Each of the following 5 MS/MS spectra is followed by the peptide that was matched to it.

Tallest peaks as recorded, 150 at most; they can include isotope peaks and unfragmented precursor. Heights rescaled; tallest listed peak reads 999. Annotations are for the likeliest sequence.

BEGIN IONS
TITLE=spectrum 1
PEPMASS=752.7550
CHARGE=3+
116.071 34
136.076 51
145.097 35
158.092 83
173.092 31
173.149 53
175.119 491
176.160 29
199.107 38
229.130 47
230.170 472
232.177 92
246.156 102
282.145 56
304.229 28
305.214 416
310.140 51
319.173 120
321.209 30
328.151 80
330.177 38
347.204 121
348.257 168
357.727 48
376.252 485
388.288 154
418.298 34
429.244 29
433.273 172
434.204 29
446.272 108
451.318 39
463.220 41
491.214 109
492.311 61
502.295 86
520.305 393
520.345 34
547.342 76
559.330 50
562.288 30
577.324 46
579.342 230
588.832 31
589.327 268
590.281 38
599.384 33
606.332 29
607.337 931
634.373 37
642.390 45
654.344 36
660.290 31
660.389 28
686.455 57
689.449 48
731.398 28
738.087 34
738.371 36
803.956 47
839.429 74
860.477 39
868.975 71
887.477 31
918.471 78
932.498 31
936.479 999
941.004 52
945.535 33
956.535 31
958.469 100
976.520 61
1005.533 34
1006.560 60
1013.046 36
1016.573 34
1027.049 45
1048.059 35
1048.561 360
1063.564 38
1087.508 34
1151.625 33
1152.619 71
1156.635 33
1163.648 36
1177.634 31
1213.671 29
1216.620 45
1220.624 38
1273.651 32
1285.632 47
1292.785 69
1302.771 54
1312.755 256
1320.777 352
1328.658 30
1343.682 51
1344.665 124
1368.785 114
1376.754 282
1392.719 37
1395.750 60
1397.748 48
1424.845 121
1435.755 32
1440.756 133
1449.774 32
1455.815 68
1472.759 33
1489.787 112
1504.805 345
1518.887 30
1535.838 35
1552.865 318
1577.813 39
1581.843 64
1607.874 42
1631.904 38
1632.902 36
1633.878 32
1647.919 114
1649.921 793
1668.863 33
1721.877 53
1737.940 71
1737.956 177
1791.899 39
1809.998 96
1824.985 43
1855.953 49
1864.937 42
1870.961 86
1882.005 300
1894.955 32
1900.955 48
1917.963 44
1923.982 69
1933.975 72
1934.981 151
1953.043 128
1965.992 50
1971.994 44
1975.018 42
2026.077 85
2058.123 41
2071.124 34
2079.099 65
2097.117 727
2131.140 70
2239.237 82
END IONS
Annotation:
Y immonium	136.08
internal-TA-CO	145.10
y1-NH3	158.09
internal-TA	173.09
y1	175.12
internal-PT	199.11
y2-NH3	229.13
y2	246.16
internal-SPP	282.15
intact tag	305.21
internal-PTE-H2O	310.14
internal-PTE	328.15
y3-NH3	330.18
y3	347.20
a1	348.26
b1	376.25
y4-NH3	429.24
b2	433.27
y4	446.27
internal-PTEY	491.21
a3	492.31
b3-H2O	502.30
b3	520.31
internal-SK(+304.21)	520.35
a4	579.34
b4-H2O	589.33
internal-PTEYV	590.28
b4	607.34
y6	738.37
y7	839.43
y13^2+	868.98
y8-H2O	918.47
y15-NH3^2+	932.50
y8	936.48
y15^2+	941.00
a8	1292.79
b8-H2O	1302.77
b8	1320.78
y9	1368.79
y10	1455.82
b10	1518.89
y11-NH3	1535.84
y11	1552.87
y12-H2O	1631.90
y12-H2O isotope	1632.90
b11	1647.92
y12	1649.92
Leading candidate: (+304.21)-AGSSPPSK(+304.21)PTEYVTAR [99%]
Modified residues: a TMTpro tag on the N-terminus and a TMTpro tag on K8
Molecular formula: C87[13C]14H164N22[15N]4O31
Mass error: +1.1 ppm
Source protein: Titin (Ttn, A2ASS6)
Order not shown by the fragments: none

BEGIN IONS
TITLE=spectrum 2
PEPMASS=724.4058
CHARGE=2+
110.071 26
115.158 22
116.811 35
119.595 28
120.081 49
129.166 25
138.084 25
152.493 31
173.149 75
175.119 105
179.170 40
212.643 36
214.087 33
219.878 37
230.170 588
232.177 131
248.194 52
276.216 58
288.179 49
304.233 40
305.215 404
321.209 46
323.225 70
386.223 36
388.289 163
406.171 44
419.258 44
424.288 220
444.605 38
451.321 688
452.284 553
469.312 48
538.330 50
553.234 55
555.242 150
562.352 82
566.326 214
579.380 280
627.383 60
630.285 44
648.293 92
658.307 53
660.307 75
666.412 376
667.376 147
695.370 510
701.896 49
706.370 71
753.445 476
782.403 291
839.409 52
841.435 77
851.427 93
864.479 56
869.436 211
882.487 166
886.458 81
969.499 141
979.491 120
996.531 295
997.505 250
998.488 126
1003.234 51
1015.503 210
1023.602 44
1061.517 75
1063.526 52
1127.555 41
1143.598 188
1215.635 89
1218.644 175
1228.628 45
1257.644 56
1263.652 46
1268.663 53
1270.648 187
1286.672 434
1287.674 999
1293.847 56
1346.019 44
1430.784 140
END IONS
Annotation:
F immonium	120.08
intact tag	305.22
a1	424.29
y1	451.32
b1	452.28
a2	538.33
y2-NH3	562.35
b2	566.33
y2	579.38
y3	666.41
a3	667.38
b3	695.37
y4	753.45
b4	782.40
a5	841.44
b5-H2O	851.43
y5-H2O	864.48
b5	869.44
y5	882.49
b6-H2O	979.49
y6	996.53
Leading candidate: (+304.21)-FNESSQK(+304.21) [99%]
Modified residues: a TMTpro tag on the N-terminus and a TMTpro tag on K7
Molecular formula: C51[13C]14H104N12[15N]4O20
Mass error: +0.5 ppm
Source protein: Serine/threonine-protein kinase N2 (Pkn2, Q8BWW9)
Order not shown by the fragments: none

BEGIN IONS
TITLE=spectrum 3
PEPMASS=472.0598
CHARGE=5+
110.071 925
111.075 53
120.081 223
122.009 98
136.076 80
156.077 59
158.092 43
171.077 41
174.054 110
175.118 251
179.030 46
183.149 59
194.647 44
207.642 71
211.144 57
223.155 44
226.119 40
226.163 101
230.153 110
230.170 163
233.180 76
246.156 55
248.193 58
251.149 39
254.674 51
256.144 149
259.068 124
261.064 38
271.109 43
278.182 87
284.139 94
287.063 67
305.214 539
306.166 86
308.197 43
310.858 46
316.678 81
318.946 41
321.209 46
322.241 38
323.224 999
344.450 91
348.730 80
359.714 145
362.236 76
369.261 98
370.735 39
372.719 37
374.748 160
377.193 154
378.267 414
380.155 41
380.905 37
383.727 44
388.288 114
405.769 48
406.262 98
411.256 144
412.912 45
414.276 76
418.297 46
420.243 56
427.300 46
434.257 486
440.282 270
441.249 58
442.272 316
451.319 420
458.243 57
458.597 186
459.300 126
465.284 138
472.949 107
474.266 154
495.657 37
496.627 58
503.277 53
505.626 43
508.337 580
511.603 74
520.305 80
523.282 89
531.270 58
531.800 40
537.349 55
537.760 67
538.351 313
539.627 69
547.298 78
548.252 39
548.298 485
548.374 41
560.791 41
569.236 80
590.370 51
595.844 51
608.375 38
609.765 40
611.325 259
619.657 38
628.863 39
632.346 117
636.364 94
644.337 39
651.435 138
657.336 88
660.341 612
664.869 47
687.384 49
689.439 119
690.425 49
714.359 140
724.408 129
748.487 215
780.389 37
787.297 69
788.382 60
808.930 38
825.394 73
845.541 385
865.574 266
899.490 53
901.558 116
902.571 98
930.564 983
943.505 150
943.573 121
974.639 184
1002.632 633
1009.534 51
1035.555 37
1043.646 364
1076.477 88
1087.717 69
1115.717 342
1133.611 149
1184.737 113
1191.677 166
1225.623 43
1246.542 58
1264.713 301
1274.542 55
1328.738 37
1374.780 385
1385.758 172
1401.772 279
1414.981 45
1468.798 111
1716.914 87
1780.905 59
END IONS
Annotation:
H immonium	110.07
H immonium isotope	111.08
y1^2+	226.16
y2^2+	254.67
intact tag	305.21
b1^2+	369.26
y1	451.32
b7^3+	505.63
y2	508.34
y3	657.34
y4	714.36
y5-NH3	825.39
b2	865.57
a3	974.64
b3	1002.63
a4	1087.72
b4	1115.72
b5	1264.71
b6	1401.77
Leading candidate: [+304.2071]-K[+304.2071]QHIC[+45.9877]HIQGC[+45.9877]GK[+304.2071] [90%]
Source protein: Transcription factor Sp1 (Sp1, O89090)

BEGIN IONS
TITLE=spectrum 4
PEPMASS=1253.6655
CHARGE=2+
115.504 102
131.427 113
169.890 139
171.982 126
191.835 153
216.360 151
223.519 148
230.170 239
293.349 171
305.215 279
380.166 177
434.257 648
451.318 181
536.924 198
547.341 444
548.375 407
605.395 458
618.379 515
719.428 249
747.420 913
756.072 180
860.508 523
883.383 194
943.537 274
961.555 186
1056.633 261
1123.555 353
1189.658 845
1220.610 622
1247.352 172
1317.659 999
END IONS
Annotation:
intact tag	305.22
b1	434.26
y1	451.32
b2	547.34
y2	548.38
y3	605.40
b3	618.38
a4	719.43
b4	747.42
b5	860.51
b6-H2O	943.54
b6	961.56
b7-H2O	1056.63
y8	1123.56
b8	1189.66
y9	1220.61
y10	1317.66
Leading candidate: [+304.2071]-ELAEITLDPPPNC[+45.9877]SAGPK[+304.2071] [90%]

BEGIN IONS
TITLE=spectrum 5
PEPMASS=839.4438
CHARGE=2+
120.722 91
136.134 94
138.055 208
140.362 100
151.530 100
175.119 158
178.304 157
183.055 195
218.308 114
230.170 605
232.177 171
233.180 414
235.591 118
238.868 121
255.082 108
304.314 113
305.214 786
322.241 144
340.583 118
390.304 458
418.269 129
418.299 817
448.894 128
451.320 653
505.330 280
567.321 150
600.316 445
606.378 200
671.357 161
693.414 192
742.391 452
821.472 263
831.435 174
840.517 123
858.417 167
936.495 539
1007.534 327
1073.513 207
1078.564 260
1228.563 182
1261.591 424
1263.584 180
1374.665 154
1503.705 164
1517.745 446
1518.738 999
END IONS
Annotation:
intact tag	305.21
a1	390.30
b1	418.30
y1	451.32
b2	505.33
y2	600.32
b3	606.38
y3	671.36
b4	693.41
y4	742.39
b5	821.47
b6	936.50
b7	1007.53
b8	1078.56
Leading candidate: [+304.2071]-LSTSQDAAC[+45.9877]K[+304.2071] [90%]
Source protein: Serine/threonine-protein phosphatase 6 regulatory subunit 3 (Ppp6r3, Q922D4)

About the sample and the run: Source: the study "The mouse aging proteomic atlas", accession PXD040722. The material is from Mus musculus. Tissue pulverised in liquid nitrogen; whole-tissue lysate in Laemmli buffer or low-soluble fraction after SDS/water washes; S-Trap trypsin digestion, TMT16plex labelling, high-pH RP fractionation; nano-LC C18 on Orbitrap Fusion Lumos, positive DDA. Digestion: trypsin. Recorded on Orbitrap Fusion Lumos.